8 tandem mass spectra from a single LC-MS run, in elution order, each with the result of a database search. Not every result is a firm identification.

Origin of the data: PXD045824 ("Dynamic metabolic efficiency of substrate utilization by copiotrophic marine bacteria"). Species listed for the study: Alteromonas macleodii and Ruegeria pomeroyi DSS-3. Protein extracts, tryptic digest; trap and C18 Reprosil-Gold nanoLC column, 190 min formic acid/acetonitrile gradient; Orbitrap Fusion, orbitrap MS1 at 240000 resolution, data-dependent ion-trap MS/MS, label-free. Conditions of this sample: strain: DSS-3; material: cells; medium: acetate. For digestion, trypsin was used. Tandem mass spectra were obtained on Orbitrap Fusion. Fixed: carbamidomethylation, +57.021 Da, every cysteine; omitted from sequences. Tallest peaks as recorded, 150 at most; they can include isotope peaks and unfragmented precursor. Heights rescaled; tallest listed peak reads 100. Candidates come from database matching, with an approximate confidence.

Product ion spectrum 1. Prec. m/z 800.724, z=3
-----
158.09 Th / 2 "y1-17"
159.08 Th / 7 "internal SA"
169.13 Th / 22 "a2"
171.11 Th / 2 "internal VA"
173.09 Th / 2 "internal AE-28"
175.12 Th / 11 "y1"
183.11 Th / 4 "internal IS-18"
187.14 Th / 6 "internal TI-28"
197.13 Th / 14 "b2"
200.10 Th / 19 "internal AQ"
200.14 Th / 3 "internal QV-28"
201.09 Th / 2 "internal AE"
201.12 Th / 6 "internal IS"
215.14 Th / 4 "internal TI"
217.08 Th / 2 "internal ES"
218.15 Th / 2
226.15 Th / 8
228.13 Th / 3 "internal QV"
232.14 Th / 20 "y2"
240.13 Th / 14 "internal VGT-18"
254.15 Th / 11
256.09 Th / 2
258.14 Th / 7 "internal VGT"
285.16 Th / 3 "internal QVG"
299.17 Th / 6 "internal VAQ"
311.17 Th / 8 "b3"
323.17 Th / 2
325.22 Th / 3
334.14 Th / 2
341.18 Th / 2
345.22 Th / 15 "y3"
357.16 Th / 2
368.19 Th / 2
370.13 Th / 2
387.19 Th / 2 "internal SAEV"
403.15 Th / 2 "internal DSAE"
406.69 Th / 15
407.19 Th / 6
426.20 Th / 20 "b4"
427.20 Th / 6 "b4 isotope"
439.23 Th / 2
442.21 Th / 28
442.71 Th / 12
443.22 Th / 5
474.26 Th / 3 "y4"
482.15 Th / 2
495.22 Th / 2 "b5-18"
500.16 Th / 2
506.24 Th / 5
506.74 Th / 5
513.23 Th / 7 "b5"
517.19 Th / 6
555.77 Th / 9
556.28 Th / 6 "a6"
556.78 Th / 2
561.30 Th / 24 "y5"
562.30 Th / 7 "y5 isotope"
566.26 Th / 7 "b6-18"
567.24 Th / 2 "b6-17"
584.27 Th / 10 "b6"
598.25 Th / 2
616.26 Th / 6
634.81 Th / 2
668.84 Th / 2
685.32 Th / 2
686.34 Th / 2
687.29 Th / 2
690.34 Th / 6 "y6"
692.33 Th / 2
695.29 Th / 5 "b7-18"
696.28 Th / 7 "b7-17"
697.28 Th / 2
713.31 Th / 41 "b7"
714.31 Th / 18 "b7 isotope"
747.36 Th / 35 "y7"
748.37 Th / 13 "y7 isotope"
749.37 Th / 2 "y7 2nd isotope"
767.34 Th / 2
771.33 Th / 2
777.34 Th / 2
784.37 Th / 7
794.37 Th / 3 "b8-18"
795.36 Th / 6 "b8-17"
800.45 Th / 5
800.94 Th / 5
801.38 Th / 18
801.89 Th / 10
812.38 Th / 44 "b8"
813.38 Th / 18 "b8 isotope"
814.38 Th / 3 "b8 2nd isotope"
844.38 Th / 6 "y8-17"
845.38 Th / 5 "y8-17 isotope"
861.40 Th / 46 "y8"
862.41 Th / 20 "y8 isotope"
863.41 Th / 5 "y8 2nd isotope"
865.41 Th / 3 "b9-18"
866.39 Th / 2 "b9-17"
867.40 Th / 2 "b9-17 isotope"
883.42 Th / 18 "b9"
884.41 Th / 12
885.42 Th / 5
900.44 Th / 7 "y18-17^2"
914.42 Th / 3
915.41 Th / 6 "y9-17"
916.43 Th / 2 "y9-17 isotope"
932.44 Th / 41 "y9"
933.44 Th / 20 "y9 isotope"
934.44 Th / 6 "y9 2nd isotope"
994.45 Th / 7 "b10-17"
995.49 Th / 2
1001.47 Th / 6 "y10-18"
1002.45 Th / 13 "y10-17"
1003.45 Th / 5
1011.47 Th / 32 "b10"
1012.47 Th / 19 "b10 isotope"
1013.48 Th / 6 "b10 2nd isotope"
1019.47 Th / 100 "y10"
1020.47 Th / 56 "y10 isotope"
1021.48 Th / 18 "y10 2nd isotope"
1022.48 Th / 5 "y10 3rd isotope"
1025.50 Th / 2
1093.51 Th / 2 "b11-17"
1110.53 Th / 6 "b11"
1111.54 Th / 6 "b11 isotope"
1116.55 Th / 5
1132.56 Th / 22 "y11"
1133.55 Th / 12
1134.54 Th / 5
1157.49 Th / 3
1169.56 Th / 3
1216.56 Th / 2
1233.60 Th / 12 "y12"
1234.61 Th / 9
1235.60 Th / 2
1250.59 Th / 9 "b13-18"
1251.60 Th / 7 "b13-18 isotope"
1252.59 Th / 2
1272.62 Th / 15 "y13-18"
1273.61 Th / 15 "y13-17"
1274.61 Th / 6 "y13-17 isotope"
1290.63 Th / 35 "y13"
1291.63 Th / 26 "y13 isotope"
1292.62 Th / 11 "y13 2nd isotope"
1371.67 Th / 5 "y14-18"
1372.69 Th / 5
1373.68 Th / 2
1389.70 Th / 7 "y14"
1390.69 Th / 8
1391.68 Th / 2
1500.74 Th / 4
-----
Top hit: PVNDSAEVAQVGTISANGESEIGR (confidence 99%)
PTMs: none
Species: Ruegeria pomeroyi
Order not fixed by the main ion series: P1-V2

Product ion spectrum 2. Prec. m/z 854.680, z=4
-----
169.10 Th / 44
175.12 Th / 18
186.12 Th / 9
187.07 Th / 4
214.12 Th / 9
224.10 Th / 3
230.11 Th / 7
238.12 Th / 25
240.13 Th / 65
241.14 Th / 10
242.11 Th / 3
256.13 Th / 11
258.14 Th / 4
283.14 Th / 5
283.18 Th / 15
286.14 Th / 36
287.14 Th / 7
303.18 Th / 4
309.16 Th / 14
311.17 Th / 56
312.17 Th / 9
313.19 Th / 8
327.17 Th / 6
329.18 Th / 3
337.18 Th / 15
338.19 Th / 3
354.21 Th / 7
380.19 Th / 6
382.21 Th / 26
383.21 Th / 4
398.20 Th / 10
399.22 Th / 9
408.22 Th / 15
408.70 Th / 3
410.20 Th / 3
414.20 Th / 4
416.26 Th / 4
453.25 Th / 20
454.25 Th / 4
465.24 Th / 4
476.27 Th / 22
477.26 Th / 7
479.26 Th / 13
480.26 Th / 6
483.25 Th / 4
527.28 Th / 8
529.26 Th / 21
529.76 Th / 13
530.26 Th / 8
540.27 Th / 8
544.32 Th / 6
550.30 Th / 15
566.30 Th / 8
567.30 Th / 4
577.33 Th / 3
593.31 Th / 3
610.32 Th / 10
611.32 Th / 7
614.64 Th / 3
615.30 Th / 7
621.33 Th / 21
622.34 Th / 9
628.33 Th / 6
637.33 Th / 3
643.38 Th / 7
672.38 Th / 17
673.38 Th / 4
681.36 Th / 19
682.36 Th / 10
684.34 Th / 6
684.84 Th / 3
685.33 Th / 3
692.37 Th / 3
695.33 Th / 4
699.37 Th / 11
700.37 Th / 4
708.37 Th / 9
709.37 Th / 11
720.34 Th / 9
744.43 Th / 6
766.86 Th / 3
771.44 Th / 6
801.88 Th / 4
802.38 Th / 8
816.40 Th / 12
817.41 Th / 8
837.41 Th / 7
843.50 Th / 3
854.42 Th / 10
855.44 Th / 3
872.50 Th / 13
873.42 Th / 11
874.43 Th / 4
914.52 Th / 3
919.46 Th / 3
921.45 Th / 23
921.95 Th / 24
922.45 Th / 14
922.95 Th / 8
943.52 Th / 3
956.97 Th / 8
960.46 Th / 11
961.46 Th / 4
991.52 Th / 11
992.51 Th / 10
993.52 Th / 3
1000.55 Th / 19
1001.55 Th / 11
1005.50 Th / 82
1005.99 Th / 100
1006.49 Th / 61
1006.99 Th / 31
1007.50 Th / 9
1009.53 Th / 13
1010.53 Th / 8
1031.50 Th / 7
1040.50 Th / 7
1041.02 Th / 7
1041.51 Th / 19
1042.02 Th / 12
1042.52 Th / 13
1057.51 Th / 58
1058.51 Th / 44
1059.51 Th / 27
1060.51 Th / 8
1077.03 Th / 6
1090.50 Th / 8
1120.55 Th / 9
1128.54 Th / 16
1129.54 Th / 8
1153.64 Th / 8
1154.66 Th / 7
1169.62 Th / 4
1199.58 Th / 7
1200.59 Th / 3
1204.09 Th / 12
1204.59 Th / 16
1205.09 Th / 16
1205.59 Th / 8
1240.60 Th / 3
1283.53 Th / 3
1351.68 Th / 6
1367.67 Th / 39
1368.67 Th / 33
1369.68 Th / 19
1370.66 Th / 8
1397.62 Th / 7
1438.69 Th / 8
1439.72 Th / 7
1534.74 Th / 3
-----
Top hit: none found

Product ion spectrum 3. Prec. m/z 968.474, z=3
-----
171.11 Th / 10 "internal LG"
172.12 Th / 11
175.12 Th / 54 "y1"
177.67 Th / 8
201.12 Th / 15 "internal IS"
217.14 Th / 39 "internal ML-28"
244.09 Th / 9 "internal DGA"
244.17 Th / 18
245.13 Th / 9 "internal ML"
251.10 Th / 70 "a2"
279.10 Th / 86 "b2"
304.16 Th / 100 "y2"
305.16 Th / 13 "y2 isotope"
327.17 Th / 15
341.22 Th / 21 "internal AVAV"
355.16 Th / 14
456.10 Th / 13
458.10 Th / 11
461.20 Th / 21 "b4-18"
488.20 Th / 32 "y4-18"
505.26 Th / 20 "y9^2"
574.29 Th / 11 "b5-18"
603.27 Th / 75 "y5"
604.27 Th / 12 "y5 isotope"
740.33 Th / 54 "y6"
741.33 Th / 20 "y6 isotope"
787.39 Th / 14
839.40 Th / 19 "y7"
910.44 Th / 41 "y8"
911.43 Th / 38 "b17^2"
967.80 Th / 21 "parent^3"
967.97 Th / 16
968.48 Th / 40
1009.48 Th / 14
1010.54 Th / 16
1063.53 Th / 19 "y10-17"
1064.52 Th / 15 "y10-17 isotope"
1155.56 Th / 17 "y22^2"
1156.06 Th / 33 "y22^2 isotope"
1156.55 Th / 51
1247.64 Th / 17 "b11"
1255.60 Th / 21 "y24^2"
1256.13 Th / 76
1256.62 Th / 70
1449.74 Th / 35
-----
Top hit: DYISIATTRPETMLGDGAVAVHPSDER selected as M+2 (confidence 90%)
PTMs: none
Species: Ruegeria pomeroyi
Order not fixed by the main ion series: D1-Y2, S4-I5, A6-E11, T12-G17, P23-D25

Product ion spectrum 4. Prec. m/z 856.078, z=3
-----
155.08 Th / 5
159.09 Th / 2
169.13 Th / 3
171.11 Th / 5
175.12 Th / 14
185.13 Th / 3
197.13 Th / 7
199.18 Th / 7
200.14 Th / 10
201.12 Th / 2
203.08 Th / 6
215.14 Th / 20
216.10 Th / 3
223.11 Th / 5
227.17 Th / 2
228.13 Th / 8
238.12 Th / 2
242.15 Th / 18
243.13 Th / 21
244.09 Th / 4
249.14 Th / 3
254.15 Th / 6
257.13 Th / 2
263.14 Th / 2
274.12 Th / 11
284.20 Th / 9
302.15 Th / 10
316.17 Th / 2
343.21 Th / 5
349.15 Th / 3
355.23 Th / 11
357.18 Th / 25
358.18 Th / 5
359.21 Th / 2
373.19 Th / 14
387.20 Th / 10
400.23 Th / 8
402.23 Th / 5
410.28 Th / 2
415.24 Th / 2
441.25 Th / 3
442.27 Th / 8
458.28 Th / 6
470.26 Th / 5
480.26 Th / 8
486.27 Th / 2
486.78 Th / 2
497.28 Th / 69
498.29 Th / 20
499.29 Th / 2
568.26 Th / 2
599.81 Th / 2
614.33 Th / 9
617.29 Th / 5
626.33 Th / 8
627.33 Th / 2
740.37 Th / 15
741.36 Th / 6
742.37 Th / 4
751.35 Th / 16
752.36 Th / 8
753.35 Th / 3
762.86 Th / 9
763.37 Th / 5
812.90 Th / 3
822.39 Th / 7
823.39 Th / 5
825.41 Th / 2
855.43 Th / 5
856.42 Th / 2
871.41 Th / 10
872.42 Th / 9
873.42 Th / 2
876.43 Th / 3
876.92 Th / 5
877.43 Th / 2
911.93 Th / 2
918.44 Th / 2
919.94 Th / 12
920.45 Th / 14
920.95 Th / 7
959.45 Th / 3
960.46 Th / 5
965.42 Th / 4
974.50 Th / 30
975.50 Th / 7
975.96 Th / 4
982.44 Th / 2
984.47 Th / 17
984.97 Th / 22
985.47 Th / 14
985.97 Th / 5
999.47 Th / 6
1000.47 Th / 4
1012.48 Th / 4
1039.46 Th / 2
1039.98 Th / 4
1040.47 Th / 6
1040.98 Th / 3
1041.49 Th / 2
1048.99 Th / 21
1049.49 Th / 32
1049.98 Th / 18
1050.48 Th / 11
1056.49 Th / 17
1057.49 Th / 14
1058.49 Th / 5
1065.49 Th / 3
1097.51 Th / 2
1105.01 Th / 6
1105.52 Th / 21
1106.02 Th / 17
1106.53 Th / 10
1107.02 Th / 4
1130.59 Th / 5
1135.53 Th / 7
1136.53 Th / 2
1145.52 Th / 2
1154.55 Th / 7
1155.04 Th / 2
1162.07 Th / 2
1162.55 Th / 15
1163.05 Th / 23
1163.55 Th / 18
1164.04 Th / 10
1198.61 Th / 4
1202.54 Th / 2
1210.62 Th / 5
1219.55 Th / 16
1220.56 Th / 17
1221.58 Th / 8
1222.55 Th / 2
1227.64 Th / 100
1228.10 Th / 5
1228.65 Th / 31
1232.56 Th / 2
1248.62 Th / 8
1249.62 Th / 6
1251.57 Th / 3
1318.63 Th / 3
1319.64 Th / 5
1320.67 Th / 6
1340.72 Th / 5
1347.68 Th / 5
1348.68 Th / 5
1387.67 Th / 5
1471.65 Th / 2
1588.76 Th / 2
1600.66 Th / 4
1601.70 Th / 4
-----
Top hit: unidentified

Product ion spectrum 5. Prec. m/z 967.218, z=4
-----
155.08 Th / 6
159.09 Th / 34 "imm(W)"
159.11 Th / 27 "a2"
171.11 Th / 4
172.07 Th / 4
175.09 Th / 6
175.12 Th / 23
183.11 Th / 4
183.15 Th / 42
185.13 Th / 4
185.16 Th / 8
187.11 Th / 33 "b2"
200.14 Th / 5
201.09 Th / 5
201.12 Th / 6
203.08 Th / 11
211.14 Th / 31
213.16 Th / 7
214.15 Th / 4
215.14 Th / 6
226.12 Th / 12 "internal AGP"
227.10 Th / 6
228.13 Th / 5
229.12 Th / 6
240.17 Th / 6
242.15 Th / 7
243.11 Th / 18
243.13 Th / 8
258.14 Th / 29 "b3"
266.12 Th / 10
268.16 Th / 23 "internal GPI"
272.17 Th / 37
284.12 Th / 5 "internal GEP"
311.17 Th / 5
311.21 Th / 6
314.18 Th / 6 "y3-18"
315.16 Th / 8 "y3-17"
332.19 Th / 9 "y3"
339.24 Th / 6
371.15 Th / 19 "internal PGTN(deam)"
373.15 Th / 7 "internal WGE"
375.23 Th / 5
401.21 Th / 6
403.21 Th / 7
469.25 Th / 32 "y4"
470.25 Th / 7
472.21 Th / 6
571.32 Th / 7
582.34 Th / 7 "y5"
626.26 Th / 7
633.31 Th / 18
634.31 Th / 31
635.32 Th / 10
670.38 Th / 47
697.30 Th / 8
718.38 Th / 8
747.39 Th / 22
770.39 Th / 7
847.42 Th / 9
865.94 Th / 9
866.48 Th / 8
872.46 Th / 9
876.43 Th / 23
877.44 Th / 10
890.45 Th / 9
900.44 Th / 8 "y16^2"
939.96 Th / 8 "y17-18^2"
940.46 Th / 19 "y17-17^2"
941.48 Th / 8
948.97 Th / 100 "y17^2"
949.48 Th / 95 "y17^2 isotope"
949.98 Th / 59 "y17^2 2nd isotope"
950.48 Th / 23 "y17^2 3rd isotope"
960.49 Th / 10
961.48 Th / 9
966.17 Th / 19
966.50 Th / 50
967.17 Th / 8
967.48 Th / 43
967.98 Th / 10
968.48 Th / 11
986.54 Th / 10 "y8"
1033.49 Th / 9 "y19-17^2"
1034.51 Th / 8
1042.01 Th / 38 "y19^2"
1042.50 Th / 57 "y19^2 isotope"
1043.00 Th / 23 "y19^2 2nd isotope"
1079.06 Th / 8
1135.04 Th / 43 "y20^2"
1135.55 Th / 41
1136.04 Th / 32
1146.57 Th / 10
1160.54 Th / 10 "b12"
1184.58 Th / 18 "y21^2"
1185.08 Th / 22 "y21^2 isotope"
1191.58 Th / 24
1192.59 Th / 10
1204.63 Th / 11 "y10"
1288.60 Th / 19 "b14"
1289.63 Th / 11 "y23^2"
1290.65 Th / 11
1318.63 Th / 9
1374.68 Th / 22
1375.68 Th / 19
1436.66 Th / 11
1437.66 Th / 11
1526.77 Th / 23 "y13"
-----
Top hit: SVAMDGTALDQAAGPIVWGEPGTN(deam)GQHAFYQLIHQGK (confidence 85%)
PTMs: deamidation on N24
Species: Ruegeria pomeroyi
Order not fixed by the main ion series: S1-V2, M4-A12, A13-G14, P15-I16, G19-E20, G22-N24, G25-H27, A28-F29, Y30-L32, Q35-K37

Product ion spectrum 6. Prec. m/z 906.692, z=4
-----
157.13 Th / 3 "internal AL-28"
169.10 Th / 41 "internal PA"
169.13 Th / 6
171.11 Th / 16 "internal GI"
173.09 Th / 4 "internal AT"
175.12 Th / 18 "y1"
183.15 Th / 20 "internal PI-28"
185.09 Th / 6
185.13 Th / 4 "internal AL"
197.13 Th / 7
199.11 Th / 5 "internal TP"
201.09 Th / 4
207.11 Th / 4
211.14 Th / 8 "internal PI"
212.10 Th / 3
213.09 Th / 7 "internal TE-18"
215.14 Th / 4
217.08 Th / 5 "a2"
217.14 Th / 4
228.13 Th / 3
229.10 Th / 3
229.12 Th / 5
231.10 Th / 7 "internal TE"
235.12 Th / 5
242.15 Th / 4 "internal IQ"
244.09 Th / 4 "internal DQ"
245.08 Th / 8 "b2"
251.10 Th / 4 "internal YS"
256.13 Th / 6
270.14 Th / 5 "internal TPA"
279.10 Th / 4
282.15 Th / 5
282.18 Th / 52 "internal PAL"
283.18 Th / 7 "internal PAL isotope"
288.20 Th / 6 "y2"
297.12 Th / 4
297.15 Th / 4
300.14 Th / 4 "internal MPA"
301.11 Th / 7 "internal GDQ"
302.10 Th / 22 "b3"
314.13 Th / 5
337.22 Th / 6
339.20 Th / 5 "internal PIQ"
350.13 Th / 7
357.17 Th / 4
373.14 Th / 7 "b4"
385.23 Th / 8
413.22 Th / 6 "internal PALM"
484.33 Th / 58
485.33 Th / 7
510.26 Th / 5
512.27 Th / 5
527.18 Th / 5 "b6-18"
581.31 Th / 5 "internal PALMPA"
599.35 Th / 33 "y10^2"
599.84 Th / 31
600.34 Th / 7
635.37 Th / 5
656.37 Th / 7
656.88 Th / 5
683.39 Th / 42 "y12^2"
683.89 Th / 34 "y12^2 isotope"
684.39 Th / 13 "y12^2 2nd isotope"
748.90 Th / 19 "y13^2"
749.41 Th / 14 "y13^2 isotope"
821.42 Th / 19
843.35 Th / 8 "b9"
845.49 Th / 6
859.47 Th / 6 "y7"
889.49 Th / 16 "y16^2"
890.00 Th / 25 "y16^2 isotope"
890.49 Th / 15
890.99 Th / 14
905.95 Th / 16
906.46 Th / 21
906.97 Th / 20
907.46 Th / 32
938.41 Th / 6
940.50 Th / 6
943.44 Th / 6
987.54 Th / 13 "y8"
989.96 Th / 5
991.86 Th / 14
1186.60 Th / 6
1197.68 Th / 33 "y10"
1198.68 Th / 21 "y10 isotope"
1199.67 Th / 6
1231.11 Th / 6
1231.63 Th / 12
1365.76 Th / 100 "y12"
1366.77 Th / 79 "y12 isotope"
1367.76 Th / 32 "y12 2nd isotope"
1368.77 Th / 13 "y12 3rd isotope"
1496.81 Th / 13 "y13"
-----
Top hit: DEGAGDQGIMFGYATTETPALMPAPIQYSHAILR selected as M+2 (confidence 90%)
PTMs: none
Species: Ruegeria pomeroyi
Order not fixed by the main ion series: D1-E2, G5-I9, M10-T18, P19-L21, P23-A24, P25-I26, Y28-I32

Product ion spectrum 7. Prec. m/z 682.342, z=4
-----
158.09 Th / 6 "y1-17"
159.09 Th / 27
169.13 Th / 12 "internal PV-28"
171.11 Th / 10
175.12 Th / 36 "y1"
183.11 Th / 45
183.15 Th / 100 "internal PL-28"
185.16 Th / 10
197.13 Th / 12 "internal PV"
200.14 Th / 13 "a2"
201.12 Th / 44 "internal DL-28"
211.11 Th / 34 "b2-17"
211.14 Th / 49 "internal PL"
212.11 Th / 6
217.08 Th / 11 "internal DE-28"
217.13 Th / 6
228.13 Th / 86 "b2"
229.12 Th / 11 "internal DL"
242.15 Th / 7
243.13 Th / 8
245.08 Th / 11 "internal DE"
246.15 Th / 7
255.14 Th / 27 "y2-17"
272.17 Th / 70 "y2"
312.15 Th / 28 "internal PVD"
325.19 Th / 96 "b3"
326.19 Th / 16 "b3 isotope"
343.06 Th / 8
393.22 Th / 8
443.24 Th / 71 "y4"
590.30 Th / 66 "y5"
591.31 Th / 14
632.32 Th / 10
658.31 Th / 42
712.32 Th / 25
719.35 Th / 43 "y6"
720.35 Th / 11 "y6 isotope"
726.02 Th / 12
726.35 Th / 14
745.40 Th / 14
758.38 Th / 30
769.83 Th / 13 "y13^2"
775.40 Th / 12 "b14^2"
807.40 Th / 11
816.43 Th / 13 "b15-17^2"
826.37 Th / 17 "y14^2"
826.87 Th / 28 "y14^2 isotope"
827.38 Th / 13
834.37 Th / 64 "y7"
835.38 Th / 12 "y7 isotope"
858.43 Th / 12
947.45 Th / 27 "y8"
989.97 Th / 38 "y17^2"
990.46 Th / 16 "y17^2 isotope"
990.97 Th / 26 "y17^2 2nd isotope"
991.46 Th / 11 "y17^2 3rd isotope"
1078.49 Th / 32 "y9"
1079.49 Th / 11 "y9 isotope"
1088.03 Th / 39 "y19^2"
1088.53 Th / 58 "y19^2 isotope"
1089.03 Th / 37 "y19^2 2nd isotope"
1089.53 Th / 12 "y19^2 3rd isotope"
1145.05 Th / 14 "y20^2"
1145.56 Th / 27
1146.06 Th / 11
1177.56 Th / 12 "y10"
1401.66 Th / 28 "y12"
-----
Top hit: INPLNPVDLVIDHSVMIDEFGNPR + a sodium ion in place of a proton (+21.982 Da) (site open) (confidence 90%)
Species: Ruegeria pomeroyi

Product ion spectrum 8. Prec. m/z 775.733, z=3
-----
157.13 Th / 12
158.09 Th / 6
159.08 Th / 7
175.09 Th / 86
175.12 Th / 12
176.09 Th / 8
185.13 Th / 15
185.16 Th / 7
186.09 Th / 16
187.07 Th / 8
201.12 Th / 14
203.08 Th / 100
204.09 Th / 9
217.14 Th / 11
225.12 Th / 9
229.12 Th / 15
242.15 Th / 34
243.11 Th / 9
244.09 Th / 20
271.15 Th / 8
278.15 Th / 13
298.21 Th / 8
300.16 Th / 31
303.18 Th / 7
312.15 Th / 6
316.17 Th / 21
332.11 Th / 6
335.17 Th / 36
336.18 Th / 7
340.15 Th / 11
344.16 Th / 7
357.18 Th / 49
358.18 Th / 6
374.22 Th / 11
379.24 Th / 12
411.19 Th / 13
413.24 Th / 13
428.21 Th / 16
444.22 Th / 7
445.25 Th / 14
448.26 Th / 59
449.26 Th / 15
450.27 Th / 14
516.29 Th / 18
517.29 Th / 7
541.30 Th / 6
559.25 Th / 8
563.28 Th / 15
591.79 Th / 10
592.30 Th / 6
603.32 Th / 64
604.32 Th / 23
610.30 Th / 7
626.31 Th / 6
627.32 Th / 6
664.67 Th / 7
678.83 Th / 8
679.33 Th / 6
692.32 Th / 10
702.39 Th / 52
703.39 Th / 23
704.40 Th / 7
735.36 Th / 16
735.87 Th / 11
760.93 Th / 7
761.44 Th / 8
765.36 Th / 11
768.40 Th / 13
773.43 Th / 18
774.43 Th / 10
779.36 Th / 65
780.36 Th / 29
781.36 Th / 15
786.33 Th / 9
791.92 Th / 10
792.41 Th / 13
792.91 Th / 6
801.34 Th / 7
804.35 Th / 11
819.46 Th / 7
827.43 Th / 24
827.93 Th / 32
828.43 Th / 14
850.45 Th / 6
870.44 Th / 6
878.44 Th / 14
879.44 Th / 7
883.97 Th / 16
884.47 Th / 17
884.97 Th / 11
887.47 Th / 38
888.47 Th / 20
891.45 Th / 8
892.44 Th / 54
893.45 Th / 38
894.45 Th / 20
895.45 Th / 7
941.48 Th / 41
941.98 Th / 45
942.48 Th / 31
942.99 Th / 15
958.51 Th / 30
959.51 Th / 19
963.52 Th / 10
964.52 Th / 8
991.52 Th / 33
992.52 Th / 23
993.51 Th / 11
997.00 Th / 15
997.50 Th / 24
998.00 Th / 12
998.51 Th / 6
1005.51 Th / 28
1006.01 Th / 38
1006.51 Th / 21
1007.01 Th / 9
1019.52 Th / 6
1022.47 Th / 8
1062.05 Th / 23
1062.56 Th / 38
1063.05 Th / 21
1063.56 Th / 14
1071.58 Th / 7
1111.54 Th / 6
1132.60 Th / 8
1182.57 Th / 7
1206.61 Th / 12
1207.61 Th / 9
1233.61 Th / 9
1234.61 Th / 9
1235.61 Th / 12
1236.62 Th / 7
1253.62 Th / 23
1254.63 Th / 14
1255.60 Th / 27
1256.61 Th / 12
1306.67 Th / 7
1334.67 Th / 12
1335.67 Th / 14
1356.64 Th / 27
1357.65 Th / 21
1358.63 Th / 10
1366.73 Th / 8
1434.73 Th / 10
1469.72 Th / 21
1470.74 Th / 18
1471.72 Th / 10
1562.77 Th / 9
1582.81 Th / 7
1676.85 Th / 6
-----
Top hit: no peptide assigned